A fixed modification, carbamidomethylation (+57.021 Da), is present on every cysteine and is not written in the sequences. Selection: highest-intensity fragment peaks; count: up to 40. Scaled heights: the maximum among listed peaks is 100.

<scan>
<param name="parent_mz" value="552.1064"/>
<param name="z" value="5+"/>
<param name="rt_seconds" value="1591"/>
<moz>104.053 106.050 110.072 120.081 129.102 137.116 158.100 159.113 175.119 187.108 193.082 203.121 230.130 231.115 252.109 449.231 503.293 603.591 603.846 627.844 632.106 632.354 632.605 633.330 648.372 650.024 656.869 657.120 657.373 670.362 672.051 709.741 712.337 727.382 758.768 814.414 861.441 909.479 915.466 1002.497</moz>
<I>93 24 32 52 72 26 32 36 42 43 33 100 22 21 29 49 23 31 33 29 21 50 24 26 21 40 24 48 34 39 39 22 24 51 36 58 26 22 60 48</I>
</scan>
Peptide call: MVNHFIAEFKRKHKKDISENKR at M+1, probability 0.90
Elemental formula: C122H199N39O32S
Theoretical neutral mass: 2754.4864 Da
Share of listed intensity explained: 38%
Cleavages seen: 9 of 21
Protein match: Heat shock cognate 71 kDa protein (HSPA8, P11142)
Taxon: Homo sapiens
Measured neutral mass: 2755.496 Da (M+1 peak)
Residues whose order the peaks leave open: M1-V2, N3-H4, E8-K12, H13-K15, D16-I17, S18-K21
Fragment ions:
104.05 → imm(M)
110.07 → imm(H)
120.08 → imm(F)
175.12 → y1
203.12 → a2
231.12 → b2
627.84 → y10^2+
632.35 → b15^3+
633.33 → y5
648.37 → y15^3+
672.05 → y16^3+
709.74 → y17^3+
758.77 → y18^3+
861.44 → y7

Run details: Sample: Homo sapiens. The sample: strain: MCF-7; material: cell lysate; method: SILAC, Q Exactive; silac pair: MCF-7 vs MCF-7 control. Protein cleavage by trypsin. Fragment ions were generated by HCD.